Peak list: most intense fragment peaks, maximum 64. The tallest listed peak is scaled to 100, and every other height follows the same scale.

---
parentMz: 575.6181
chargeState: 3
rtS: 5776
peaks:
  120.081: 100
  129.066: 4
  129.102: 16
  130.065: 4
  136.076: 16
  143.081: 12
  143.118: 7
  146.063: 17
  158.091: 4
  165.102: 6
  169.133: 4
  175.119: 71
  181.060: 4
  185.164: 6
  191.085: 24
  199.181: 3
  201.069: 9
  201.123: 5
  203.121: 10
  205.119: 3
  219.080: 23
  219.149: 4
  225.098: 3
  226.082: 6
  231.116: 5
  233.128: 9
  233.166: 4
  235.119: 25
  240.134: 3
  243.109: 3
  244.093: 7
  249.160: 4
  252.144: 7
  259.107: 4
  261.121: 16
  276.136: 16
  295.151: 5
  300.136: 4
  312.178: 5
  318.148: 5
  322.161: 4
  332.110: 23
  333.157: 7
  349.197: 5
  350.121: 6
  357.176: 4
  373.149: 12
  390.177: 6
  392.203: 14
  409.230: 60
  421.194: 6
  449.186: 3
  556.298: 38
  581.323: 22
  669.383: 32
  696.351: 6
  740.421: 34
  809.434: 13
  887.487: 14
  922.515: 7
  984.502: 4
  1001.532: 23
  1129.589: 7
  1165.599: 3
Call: MSMVFQNFALFPHR
Posterior probability: 0.99
Modified residues: none
Monoisotopic mass: 1723.8327 Da
Error: -0.1 ppm
Intensity explained: 71%
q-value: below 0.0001
Observed mass: 1723.832 Da
What each peak is:
175.119,y_1
312.178,y_2
409.230,y_3
205.119,y_3^2
556.298,y_4
669.383,y_5
740.421,y_6
887.487,y_7
1001.532,y_8
1129.589,y_9
219.080,b_2
350.121,b_3
449.186,b_4
158.091,y_1-17
295.151,y_2-17
392.203,y_3-17
984.502,y_8-17
201.069,b_2-18
332.110,b_3-18
191.085,a_2
421.194,a_4
203.121,internal-MV-28
231.116,internal-MV
235.119,internal-PH
243.109,internal-QN
276.136,internal-FQ
300.136,internal-SMV-18
318.148,internal-SMV
333.157,internal-NFA
390.177,internal-FQN
120.081,imm. F

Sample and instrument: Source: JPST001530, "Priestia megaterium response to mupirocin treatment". Species of origin: Priestia megaterium NBRC 15308 = ATCC 14581. Experimental condition: strain: NBRC 15308 (ATCC 14581). The protease here was trypsin. Acquired on Q Exactive.